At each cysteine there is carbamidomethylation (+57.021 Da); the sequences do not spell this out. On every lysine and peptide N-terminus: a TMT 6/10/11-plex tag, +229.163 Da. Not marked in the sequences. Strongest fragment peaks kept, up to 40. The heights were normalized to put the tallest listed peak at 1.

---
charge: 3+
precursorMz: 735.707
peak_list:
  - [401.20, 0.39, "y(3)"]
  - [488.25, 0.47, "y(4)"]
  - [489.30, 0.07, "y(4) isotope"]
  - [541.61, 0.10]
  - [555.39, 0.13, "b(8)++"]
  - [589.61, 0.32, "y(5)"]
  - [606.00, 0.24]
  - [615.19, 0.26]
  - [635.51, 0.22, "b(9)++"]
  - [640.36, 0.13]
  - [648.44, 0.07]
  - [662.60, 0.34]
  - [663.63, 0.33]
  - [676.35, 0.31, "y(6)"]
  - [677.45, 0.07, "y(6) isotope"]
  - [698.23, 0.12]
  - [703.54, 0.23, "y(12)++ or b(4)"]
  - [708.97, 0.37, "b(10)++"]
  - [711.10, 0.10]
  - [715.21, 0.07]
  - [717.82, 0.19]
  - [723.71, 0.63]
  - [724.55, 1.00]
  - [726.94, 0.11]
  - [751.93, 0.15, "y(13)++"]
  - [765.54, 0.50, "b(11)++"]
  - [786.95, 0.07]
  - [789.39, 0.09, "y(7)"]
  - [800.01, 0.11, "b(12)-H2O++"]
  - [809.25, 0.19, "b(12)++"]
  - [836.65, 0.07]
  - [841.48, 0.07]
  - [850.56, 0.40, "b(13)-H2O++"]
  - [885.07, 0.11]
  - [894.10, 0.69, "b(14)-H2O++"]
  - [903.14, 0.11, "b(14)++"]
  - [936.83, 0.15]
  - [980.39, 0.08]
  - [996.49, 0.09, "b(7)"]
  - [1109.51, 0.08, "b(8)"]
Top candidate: QDETPPVLCFLSTSPER
Posterior probability: 99%
PTMs: only the fixed ones
Formula: C93[13C]4H154N23[15N]O32S
Matched intensity: 54%
Bonds covered: 9 of 16
Protein's organism: Saccharomyces cerevisiae
Precursor neutral mass: 2204.099 Da
Order taken from the database: Q1-T4, P5-V7, P15-R17

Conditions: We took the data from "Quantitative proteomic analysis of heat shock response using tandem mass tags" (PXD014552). Taxonomy: Saccharomyces cerevisiae. Reduction (TCEP), alkylation (iodoacetamide), chloroform-methanol cleanup, trypsin digestion, Sep-Pak desalting, TMT 2-plex labelling, basic-pH C18 fractionation into super-fractions, nano-LC C18 on Orbitrap Fusion/Lumos with CID MS2 ion trap and SPS-HCD MS3 (multinotch). Experimental condition: run type: fraction series; method: TMT 2-plex, multinotch SPS-MS3, Orbitrap Fusion; fraction: super-fraction 1. Low-resolution MS/MS; allow 0.5 m/z on fragment masses.